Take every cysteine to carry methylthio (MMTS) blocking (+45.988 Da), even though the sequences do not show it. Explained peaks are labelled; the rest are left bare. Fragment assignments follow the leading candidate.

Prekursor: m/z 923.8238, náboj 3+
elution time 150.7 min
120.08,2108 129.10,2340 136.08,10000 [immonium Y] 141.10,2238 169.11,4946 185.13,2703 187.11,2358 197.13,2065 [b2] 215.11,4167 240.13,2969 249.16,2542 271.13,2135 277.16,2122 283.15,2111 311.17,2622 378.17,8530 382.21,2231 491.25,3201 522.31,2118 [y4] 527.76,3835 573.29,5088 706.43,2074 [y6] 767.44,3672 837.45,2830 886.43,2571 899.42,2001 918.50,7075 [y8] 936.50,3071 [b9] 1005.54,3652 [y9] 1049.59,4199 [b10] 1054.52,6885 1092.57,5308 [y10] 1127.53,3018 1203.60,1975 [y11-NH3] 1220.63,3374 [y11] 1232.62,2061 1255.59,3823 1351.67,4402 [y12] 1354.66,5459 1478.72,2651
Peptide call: VPPEVIDSVIVGNVMQSSPDAIYIAR
Confidence: high
Mods: none | Precursor mass error: +2.8 ppm | Share of listed intensity explained: 35% | Cleavages seen: 10 of 25 | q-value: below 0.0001 | Source protein: Acetyl-CoA acyltransferase 2 (ACAA2, A0A8V0Y9E4) | Location: 72-97 | Protein's organism: Gallus gallus | Observed mass: 2768.450 Da | Order not fixed by the main ion series: V1-P2, P3-V9, V11-V14, P19-D20, A21-I22, Y23-R26

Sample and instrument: Source species: Gallus gallus. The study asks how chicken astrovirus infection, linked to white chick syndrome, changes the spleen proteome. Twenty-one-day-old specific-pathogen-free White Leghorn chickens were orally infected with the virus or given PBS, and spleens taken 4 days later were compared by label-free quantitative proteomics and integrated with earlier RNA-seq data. Sample details: strain: specific-pathogen-free White Leghorn; material: spleen; time: 4 days post-infection. The protease used was trypsin. MS used: Q Exactive.